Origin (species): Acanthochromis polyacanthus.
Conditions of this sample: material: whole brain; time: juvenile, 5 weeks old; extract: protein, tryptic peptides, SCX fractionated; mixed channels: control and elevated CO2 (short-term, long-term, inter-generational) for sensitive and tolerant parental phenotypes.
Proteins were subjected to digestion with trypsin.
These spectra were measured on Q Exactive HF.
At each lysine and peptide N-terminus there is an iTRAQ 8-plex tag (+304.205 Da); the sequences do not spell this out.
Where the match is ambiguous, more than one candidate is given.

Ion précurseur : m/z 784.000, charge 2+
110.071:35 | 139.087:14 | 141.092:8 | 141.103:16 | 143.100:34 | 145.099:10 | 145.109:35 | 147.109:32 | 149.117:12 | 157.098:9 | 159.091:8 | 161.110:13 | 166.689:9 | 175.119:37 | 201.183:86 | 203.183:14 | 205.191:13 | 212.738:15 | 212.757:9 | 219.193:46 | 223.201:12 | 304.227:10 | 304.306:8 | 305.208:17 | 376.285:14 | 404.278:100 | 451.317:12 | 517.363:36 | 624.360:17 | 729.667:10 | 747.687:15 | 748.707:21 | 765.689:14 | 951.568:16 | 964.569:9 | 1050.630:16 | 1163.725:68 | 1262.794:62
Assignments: b1 = 404.278, y10 = 1163.725, y1 = 175.119, b2 = 517.363, immonium H = 110.071, y5 = 624.360, y9 = 1050.630, y8 = 951.568, a1 = 376.285
Interpretation: VLVTLLHALQR, 0.98
Modified residues: only the fixed ones
Molecular formula: C65[13C]7H127N20[15N]O17
Theoretical neutral mass: 1565.9924 Da
Intensity explained: 37%
Bond coverage: 5 of 10
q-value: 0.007
Observed mass: 1565.985 Da